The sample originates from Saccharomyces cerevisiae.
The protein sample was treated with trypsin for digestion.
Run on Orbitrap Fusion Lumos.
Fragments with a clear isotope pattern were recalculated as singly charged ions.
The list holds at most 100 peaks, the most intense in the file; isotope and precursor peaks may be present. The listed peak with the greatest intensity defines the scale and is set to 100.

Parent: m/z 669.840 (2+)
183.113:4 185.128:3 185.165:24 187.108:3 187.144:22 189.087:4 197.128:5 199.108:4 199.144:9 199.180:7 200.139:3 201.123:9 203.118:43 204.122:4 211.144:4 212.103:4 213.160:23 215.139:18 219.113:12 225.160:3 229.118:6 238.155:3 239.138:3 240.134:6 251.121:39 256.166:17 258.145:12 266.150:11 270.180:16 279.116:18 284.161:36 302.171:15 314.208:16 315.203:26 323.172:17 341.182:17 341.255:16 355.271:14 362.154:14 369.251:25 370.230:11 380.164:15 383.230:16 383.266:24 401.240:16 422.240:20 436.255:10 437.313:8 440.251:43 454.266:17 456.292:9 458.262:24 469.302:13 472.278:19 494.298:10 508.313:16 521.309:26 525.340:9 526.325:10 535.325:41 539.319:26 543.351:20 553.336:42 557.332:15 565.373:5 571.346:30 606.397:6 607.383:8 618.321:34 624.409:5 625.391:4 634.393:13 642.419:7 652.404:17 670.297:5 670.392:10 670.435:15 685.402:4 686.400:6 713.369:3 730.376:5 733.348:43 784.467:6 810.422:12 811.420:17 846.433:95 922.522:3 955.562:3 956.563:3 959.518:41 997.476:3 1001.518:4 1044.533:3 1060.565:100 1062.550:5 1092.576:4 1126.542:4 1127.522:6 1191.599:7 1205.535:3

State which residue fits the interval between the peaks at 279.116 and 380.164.
Observed difference: 101.048. Matching residue: threonine (T). Residue mass: 101.048.

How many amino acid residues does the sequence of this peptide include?
Residues: 11.

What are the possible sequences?
FMTILDNSLER 0.99

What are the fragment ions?
251.121  a2
279.116  b2
362.154  b3-H2O
380.164  b3
618.321  y5
733.348  y6
846.433  y7
959.518  y8
1060.565  y9
1191.599  y10